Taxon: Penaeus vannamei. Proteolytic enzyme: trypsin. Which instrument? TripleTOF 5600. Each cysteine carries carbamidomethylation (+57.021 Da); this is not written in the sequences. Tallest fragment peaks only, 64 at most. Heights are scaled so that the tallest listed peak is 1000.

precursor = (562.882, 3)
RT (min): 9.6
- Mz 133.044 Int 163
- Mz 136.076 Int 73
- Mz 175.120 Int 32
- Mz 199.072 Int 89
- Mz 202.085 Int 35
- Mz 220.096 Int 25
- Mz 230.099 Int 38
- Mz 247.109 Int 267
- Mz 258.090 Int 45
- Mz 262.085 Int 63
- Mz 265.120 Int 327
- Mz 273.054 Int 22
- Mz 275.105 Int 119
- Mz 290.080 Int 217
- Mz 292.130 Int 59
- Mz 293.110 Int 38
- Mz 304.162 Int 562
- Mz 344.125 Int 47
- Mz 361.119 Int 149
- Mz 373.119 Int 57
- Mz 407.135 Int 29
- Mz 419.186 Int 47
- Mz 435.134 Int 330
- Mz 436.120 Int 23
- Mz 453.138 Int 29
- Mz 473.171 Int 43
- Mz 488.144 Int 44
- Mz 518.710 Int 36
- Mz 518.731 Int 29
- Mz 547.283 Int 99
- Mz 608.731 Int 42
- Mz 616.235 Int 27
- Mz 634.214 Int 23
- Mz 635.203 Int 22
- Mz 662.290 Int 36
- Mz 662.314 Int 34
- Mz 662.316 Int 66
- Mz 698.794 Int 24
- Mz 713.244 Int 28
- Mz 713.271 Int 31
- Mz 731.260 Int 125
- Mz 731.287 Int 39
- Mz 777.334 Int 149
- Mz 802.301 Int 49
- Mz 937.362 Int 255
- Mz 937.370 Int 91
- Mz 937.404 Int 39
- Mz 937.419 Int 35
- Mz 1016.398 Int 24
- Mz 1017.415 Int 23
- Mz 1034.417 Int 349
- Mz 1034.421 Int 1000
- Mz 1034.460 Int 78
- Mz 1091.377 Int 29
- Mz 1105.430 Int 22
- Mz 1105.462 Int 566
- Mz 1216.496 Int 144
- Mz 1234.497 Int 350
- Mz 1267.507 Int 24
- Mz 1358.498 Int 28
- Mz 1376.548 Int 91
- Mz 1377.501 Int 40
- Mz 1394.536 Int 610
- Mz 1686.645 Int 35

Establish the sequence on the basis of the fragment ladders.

Precursor m/z = 562.882, charge = 3+, neutral mass = 1685.624 Da.

Series: y; read from: C-terminus; start: water plus a proton (19.018):
y1 175.120: +156.102 = R
y2 304.162: +129.042 = E
y3 419.186: +115.024 = D
y4 547.283: +128.097 = K
y5 662.314: +115.031 = D
y6 777.334: +115.020 = D
y7 937.370: +160.036 = C(+57.02)
y8 1034.421: +97.051 = P
y9 1105.462: +71.041 = A
y10 1234.497: +129.035 = E
y11 1394.536: +160.039 = C(+57.02)
MH+ minus the last y ion: 292.10 = a gap that could be E + Y

b ions, from the N-terminus, starting at a proton (1.007):
b2 293.110: +292.103 = a gap that could be E + Y
b3 453.138: +160.028 = C(+57.02)

Result: {292.103}CEAPCDDKDER, incomplete where a mass is shown.

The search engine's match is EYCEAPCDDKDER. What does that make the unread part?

The gap of 292.103 is EY, calculated 292.106.
The whole peptide comes to 1685.630 Da, against 1685.624 measured.

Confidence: near certain
Interpreted peaks:
133.04,imm C(cam)
136.08,imm Y
175.12,y1
258.09,internal-PC
262.09,internal-CE-CO
265.12,a2
275.11,b2-H2O
290.08,internal-CE
293.11,b2
304.16,y2
361.12,internal-CEA
373.12,internal-PCD
419.19,y3
435.13,b3-H2O
453.14,b3
488.14,internal-PCDD
547.28,y4
616.24,internal-PCDDK
635.20,b5-H2O
662.31,y5
777.33,y6
937.37,y7
1016.40,y8-H2O
1034.42,y8
1105.46,y9
1216.50,y10-H2O
1234.50,y10
1376.55,y11-H2O
1377.50,y11-NH3
1394.54,y11
1686.65,p